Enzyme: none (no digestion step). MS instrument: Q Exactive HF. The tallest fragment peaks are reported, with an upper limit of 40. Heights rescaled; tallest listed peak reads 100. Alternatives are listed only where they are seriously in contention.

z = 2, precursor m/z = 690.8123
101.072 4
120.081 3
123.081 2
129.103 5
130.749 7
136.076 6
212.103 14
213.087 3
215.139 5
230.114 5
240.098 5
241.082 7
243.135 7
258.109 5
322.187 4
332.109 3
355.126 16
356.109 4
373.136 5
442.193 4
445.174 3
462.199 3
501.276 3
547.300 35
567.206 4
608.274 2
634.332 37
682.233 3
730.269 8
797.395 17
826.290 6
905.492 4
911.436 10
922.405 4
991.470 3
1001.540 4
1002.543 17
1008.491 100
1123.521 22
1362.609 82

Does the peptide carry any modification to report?
Negative.

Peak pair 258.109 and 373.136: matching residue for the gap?
They sit 115.027 apart, and that matches aspartate (D) (residue mass 115.027).

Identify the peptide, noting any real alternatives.
QEDPNYSPQRF, probability 0.99

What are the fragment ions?
1008.491 [y8]; 634.332 [y5]; 547.300 [y4]; 1123.521 [y9]; 797.395 [y6]; 355.126 [b3-H2O]; 212.103 [int(PN)]; 911.436 [y7]; 730.269 [b6-NH3]; 241.082 [b2-NH3]; 136.076 [immonium Y]; 230.114 [a2]; 258.109 [b2]; 240.098 [b2-H2O]; 373.136 [b3]; 356.109 [b3-NH3]; 567.206 [b5-NH3]; 322.187 [y2]; 101.072 [a1]; 120.081 [immonium F]; 213.087 [int(DP)]; 991.470 [y8-NH3]; 462.199 [int(PNYS)]; 608.274 [b10(2+)]

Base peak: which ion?
You are looking at y8 at m/z 1008.491, which corresponds to the last 8 residues (PNYSPQRF), charge 1+.